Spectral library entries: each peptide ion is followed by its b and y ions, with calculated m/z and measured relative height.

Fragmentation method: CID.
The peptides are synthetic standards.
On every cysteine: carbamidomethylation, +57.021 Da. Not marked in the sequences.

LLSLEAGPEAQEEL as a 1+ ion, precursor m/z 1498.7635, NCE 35
427.292 1 b4
518.246 2 y4
556.334 1 b5
589.283 4 y5
627.371 2 b6
684.393 16 b7
718.325 1 y6
781.445 5 b8
815.378 63 y7
872.400 100 y8
910.488 19 b9
943.437 71 y9
981.525 29 b10
1072.479 35 y10
1109.584 45 b11
1185.563 24 y11
1238.626 51 b12
1272.595 51 y12
1367.669 77 b13
1385.679 3 y13

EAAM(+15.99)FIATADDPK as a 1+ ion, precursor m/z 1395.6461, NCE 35
419.159 1 b4
474.219 2 y4
545.257 3 y5
566.228 6 b5
646.304 8 y6
679.312 28 b6
717.341 7 y7
750.349 21 b7
830.425 4 y8
851.397 12 b8
922.434 25 b9
977.494 4 y9
1037.461 11 b10
1124.529 2 y10
1152.488 100 b11
1195.566 3 y11
1249.541 1 b12
1266.604 3 y12

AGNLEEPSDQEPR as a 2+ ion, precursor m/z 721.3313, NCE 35
243.109 3 b3
272.172 7 y2
356.193 5 b4
366.170 1 y6++
401.214 3 y3
414.696 1 y7++
479.217 1 y8++
485.235 8 b5
529.273 6 y4
543.739 1 y9++
600.281 2 y10++
614.278 24 b6
644.300 2 y5
657.302 3 y11++
685.813 1 y12++
731.332 3 y6
798.363 1 b8
828.385 100 y7
913.390 4 b9
957.427 45 y8
1041.448 3 b10
1086.470 26 y9
1170.491 7 b11
1199.554 2 y10
1267.544 1 b12
1313.597 1 y11
1370.618 1 y12

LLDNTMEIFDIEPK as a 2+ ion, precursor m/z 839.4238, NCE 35
244.166 13 y2
342.202 7 b3
373.208 31 y3
431.239 1 y7++
456.245 6 b4
486.292 23 y4
557.293 20 b5
561.281 1 y9++
601.319 58 y5
611.805 2 y10++
668.826 4 y11++
688.333 14 b6
726.340 5 y12++
748.388 100 y6
782.882 9 y13++
817.376 24 b7
861.472 57 y7
930.460 21 b8
990.514 88 y8
1077.529 18 b9
1121.555 77 y9
1192.555 23 b10
1222.602 24 y10
1305.640 40 b11
1336.645 16 y11
1434.682 44 b12
1451.672 45 y12
1531.735 1 b13
1564.756 1 y13

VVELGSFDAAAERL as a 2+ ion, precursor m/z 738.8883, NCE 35
288.203 13 y2
328.187 17 b3
373.196 1 y7++
417.246 17 y3
441.271 16 b4
446.730 1 y8++
488.283 39 y4
490.246 1 y9++
498.292 10 b5
518.757 1 y10++
559.320 26 y5
575.299 4 y11++
585.324 7 b6
630.357 28 y6
639.820 41 y12++
673.341 100 b13++
689.354 3 y13++
732.393 1 b7
745.384 33 y7
847.420 11 b8
892.452 30 y8
918.457 11 b9
979.484 36 y9
989.494 21 b10
1036.506 82 y10
1060.531 11 b11
1149.590 31 y11
1189.573 13 b12
1278.632 18 y12
1345.675 1 b13
1377.701 1 y13

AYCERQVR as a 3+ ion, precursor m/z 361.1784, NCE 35
175.119 1 y1
235.108 8 b2
274.187 1 y2
279.677 1 y4++
340.645 1 b5++
344.198 5 y5++
395.138 1 b3
402.246 1 y3
404.674 1 b6++
424.214 100 y6++
454.208 1 b7++
505.745 23 y7++
524.181 1 b4
558.347 1 y4
680.282 1 b5
808.341 1 b6

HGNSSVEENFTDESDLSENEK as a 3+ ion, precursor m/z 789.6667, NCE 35
242.101 1 b5++
276.155 4 y2
291.635 1 b6++
309.131 2 b3
356.156 4 b7++
360.182 1 y6++
390.198 19 y3
396.163 2 b4
420.678 7 b8++
461.212 1 y8++
477.699 6 b9++
483.195 5 b5
519.241 37 y4
551.233 38 b10++
582.263 12 b6
583.246 4 y10++
601.757 30 b11++
606.273 89 y5
633.770 15 y11++
659.271 23 b12++
707.304 7 y12++
711.306 14 b7
719.357 24 y6
723.792 48 b13++
764.326 10 y13++
767.308 42 b14++
824.822 38 b15++
828.847 2 y14++
834.384 32 y7
840.348 16 b8
881.364 100 b16++
893.369 4 y15++
921.416 47 y8
924.880 54 b17++
954.391 18 b9
986.419 1 y17++
989.401 23 b18++
1046.422 25 b19++
1050.459 28 y9
1101.460 20 b10
1110.944 37 b20++
1165.485 12 y10
1202.507 6 b11
1266.533 13 y11
1317.534 4 b12
1413.602 2 y12
1446.577 2 b13
1527.645 1 y13
1648.636 1 b15

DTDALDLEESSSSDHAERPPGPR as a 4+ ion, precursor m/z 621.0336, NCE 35
217.082 4 b2
227.138 1 y6+++
262.153 1 y5++
270.152 1 y7+++
272.172 1 y2
293.831 1 y8+++
329.193 1 y3
332.109 4 b3
339.518 1 y9+++
340.204 1 y6++
403.146 6 b4
426.246 1 y4
435.881 1 y12+++
464.892 1 y13+++
493.903 2 y14+++
508.773 1 y9++
516.230 8 b5
523.299 1 y5
536.917 5 y15+++
566.286 1 y10++
579.931 7 y16+++
609.802 3 y11++
631.257 1 b6
653.318 2 y12++
653.612 2 b18+++
655.968 65 y18+++
679.400 1 y6
685.963 1 b19+++
693.663 47 y19+++
696.834 2 y13++
717.342 28 y20+++
718.314 4 b20+++
737.321 1 b21+++
740.350 3 y14++
744.341 1 b7
755.684 100 y21+++
804.872 6 y15++
808.442 1 y7
837.342 1 b16++
869.393 3 y16++
873.384 1 b8
879.480 1 y8
925.935 1 y17++
983.448 2 y18++
1016.538 1 y9
1076.967 1 b20++
1089.458 1 b10
1131.565 1 y10

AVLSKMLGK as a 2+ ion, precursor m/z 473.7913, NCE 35
147.113 1 y1
171.113 35 b2
204.134 2 y2
250.166 1 b5++
284.197 3 b3
315.686 1 b6++
317.218 2 y3
332.197 1 y6++
371.229 20 b4
372.228 4 b7++
388.739 100 y7++
438.273 9 y8++
448.259 4 y4
499.324 1 b5
576.354 12 y5
630.364 1 b6
663.386 17 y6
743.448 3 b7
776.470 72 y7
800.470 2 b8
875.538 1 y8

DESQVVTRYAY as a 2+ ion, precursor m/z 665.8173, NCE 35
182.081 1 y1
245.077 2 b2
253.118 7 y2
332.109 1 b3
337.169 1 y5++
386.703 1 y6++
458.230 22 b8++
460.167 2 b4
500.267 1 y8++
539.762 33 b9++
543.783 4 y9++
559.236 10 b5
572.283 8 y4
575.280 100 b10++
608.304 1 y10++
658.304 1 b6
673.330 15 y5
759.352 4 b7
772.399 17 y6
871.467 6 y7
915.453 20 b8
999.526 1 y8
1078.516 21 b9
1086.558 2 y9
1149.553 16 b10
1215.600 1 y10

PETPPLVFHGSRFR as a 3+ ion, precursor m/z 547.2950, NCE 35
161.597 1 y2++
175.119 1 y1
227.103 16 b2
283.164 1 y4++
322.187 1 y2
328.150 12 b3
380.204 1 y6++
425.203 1 b4
453.738 2 y7++
478.288 1 y3
503.272 5 y8++
509.771 1 b9++
522.256 1 b5
538.282 2 b10++
559.815 7 y9++
565.320 1 y4
608.341 21 y10++
622.342 1 y5
635.340 1 b6
656.867 74 y11++
659.849 1 b12++
707.391 100 y12++
733.383 2 b13++
734.408 1 b7
759.401 1 y6
771.912 19 y13++
881.477 1 b8
906.469 1 y7
1005.538 1 y8
1215.675 1 y10

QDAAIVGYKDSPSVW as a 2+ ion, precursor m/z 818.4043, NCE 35
244.093 2 b2
304.166 3 y2
315.130 5 b3
386.167 9 b4
391.198 1 y3
488.250 15 y4
491.237 1 y8++
499.251 15 b5
519.748 1 y9++
531.267 1 b10++
569.282 1 y10++
575.282 7 y5
598.320 19 b6
623.309 2 b12++
625.824 1 y11++
655.341 5 b7
666.825 8 b13++
690.309 4 y6
696.862 1 y13++
716.359 28 b14++
754.375 1 y14++
818.404 3 y7
946.499 3 b9
981.468 21 y8
1038.489 100 y9
1061.526 7 b10
1137.557 76 y10
1148.558 23 b11
1245.611 1 b12
1250.642 16 y11
1321.679 6 y12
1332.643 5 b13
1392.716 5 y13
1431.711 6 b14
1507.743 1 y14

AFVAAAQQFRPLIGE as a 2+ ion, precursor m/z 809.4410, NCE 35
318.166 6 y3
318.181 6 b3
389.218 2 b4
416.240 1 y7++
431.250 1 y4
460.255 4 b5
480.269 2 y8++
528.303 60 y5
531.293 7 b6
544.298 1 y9++
545.793 9 b10++
579.817 1 y10++
594.320 2 b11++
615.336 1 y11++
650.854 15 y12++
650.862 15 b12++
659.351 6 b7
684.404 33 y6
700.388 2 y13++
735.914 14 b14++
787.410 14 b8
831.472 23 y7
934.478 28 b9
959.531 11 y8
1087.589 9 y9
1090.579 100 b10
1158.627 7 y10
1187.632 1 b11
1229.664 4 y11
1300.701 10 y12
1300.716 10 b12
1399.769 1 y13
1413.800 1 b13
1470.822 1 b14

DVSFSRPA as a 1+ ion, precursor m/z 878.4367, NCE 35
302.135 1 b3
343.209 1 y3
430.241 1 y4
449.203 1 b4
536.235 2 b5
577.309 14 y5
664.341 13 y6
692.336 41 b6
763.410 100 y7
789.389 5 b7